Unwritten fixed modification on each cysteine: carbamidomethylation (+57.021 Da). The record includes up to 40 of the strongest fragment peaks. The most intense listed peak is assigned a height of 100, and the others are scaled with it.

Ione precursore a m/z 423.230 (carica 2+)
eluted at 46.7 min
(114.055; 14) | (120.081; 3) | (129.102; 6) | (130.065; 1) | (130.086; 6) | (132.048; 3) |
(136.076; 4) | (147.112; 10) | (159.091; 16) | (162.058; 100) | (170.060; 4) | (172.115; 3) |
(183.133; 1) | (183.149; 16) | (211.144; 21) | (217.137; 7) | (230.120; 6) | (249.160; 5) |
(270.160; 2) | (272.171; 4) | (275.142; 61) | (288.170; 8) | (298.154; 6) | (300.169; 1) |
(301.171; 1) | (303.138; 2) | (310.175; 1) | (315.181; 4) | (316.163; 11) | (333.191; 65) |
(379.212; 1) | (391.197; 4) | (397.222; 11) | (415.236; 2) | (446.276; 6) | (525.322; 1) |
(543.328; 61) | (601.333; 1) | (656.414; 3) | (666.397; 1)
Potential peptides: {"[Acetyl]-M[Oxidation]IPIWK": "fairly high, 90%"}
Modified residues: acetylation on the N-terminus and oxidation on M1 | Molecular formula: C41H64N8O9S | Theoretical neutral mass: 844.4517 Da | Bond coverage: 5 of 5 | Species: Homo sapiens | Observed mass: 844.445 Da | Residues the ladder does not order: none
Assigned peaks: 129.10 = y1-H2O, 130.09 = y1-NH3, 147.11 = y1, 159.09 = imm W, 162.06 = a1, 183.15 = int IP-CO, 211.14 = int IP, 272.17 = y4++, 275.14 = a2, 300.17 = int IW, 303.14 = b2, 315.18 = y2-H2O, 316.16 = y2-NH3, 333.19 = y2, 397.22 = int PIW, 446.28 = y3, 525.32 = y4-H2O, 543.33 = y4, 656.41 = y5

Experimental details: organism=Homo sapiens. The digesting enzyme was trypsin. Fragmentation mode: HCD.